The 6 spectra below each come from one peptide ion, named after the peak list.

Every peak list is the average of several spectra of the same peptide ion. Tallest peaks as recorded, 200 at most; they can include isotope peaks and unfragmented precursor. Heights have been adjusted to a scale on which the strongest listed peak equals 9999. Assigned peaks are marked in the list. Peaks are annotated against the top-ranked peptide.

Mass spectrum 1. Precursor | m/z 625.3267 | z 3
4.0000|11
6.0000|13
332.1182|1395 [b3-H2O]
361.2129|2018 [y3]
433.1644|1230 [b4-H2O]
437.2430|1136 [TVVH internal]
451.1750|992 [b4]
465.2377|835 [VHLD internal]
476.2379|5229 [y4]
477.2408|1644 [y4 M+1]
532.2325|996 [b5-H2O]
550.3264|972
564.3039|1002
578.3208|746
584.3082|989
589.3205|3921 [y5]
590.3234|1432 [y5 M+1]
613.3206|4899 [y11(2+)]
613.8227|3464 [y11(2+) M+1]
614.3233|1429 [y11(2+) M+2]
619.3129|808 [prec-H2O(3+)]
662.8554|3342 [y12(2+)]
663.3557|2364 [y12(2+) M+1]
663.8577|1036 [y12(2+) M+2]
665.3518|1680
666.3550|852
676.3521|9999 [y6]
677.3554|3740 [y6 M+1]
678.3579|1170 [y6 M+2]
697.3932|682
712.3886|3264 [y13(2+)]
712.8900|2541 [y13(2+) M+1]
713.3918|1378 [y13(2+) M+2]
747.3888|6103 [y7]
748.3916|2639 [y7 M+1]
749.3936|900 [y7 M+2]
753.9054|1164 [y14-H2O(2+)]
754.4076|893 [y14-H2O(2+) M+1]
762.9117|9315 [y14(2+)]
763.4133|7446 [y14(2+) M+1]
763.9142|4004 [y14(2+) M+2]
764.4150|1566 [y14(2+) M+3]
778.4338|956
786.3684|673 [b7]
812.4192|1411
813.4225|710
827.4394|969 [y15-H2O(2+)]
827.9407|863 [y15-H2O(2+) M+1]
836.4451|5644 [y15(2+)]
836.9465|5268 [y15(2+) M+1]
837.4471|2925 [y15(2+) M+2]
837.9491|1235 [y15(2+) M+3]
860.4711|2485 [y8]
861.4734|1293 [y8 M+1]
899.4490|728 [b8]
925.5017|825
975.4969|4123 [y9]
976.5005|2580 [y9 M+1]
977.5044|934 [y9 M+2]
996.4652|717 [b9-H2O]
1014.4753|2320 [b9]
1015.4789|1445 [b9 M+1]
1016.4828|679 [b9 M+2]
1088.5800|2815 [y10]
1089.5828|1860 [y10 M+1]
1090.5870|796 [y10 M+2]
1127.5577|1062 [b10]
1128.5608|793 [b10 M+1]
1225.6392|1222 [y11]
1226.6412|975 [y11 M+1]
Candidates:
  DSFTVVHLDLASLDSVR: 0.99
Calculated monoisotopic mass: 1872.9581 Da

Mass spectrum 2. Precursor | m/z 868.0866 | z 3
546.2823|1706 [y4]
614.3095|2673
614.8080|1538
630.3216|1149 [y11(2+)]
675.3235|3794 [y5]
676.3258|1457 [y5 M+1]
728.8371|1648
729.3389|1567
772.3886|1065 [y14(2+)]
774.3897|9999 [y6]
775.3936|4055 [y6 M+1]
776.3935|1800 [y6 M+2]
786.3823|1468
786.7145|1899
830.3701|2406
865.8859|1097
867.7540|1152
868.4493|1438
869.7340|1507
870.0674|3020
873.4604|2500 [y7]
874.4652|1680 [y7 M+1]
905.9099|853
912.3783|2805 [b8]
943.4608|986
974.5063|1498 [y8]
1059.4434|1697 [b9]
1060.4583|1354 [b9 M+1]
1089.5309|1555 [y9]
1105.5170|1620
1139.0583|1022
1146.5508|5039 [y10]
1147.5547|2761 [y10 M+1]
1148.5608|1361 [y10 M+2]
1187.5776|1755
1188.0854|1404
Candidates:
  DNPPC[Carbamidomethyl]NTLFIGNLGDTVVEEELR: 0.90
Calculated monoisotopic mass: 2601.2381 Da

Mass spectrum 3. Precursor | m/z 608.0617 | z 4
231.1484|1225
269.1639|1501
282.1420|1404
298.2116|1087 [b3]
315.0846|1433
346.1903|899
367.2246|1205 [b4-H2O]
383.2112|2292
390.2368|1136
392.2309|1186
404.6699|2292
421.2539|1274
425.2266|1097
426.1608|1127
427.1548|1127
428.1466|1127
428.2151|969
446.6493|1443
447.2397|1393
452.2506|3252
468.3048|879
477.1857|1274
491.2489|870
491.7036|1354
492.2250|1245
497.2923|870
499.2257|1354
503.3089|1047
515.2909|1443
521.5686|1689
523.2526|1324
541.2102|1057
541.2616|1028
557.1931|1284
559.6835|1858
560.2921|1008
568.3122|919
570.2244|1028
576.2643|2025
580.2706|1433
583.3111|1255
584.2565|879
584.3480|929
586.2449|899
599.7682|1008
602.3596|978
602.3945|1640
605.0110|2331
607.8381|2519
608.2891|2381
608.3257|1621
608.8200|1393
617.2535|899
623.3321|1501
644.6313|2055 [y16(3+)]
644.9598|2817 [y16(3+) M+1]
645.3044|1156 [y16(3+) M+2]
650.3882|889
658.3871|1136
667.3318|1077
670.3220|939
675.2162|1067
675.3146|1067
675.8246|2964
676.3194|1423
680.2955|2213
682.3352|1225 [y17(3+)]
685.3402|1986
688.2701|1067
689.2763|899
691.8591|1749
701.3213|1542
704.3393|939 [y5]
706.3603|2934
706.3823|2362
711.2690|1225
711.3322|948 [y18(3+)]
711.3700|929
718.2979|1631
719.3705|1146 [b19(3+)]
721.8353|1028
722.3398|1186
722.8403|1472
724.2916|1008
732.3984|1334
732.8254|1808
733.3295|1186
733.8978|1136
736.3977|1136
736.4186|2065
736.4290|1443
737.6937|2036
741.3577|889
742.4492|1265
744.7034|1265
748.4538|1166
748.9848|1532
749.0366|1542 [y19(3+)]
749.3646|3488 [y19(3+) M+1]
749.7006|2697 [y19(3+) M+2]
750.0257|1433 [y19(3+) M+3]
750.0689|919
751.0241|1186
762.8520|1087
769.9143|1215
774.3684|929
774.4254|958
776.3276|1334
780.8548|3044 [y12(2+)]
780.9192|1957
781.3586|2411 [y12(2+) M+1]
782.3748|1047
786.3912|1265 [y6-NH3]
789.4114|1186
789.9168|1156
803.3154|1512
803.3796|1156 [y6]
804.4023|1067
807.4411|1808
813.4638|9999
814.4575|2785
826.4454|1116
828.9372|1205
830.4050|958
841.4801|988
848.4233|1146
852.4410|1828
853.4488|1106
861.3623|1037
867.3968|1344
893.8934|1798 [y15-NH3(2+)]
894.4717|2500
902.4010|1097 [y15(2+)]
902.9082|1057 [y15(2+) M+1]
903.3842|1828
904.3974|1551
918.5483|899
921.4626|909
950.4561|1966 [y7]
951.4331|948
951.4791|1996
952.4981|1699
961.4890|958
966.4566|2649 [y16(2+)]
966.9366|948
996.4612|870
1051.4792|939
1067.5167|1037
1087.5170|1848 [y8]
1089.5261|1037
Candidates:
  ALLSLKDGAPDNFHFVEDWVR: 0.90
Calculated monoisotopic mass: 2428.2175 Da

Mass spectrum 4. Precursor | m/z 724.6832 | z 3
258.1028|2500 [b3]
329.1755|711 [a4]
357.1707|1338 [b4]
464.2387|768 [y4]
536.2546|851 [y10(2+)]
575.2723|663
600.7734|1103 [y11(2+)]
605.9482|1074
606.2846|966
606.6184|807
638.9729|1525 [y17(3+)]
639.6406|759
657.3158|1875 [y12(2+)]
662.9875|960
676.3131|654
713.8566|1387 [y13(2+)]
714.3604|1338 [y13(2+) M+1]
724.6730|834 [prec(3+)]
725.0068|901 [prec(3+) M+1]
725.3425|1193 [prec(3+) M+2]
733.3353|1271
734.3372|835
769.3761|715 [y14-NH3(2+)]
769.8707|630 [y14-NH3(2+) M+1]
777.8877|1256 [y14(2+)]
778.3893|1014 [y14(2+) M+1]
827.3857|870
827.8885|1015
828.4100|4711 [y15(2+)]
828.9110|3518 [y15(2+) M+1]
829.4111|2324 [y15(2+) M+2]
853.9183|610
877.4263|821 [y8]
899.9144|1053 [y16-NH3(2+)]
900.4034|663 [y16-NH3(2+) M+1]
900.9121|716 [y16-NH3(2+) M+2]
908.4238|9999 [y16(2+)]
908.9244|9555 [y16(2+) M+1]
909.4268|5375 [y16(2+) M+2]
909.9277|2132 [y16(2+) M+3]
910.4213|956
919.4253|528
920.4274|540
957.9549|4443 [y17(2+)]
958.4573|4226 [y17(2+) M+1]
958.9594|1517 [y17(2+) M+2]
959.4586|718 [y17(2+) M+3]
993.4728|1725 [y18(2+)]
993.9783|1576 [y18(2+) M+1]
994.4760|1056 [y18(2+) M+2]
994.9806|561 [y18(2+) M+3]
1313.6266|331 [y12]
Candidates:
  DAAVC[Carbamidomethyl]TQILEGHNDAITSTR: 0.99
Calculated monoisotopic mass: 2171.0277 Da

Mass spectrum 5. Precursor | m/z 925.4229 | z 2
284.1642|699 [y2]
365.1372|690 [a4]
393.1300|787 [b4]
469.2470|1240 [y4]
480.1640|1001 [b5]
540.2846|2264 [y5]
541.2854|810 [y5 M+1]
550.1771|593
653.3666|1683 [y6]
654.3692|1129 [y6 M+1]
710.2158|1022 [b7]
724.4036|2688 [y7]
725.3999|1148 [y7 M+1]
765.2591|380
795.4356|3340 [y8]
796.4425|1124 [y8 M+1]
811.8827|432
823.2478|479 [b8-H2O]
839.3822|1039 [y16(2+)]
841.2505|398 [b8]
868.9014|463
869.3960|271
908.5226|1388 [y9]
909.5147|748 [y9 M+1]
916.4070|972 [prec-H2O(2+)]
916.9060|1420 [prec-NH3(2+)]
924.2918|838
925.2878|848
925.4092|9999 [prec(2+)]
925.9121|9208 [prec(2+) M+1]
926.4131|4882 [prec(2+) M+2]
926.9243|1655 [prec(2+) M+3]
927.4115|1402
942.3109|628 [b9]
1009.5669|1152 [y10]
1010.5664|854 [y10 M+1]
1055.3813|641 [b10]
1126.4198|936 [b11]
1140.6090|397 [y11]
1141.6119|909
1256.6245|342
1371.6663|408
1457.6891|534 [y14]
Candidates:
  DGGYSDDMTLAAIAGQHK: 0.99
Calculated monoisotopic mass: 1848.8312 Da

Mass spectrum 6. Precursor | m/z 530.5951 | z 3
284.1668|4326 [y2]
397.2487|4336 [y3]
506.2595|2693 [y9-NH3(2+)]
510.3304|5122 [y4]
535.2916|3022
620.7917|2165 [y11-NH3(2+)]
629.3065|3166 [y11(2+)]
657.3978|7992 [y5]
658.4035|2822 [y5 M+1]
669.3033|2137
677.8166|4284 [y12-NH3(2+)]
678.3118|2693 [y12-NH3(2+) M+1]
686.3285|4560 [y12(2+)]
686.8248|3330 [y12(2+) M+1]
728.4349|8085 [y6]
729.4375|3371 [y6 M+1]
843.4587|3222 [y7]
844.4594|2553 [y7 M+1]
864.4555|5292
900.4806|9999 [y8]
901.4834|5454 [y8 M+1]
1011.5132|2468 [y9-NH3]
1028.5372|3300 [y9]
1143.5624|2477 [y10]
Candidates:
  AFNNDQGDAFLLHK: 0.99
Calculated monoisotopic mass: 1588.7634 Da

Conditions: The sample under study is from Zea mays. Peptides were fragmented with CID.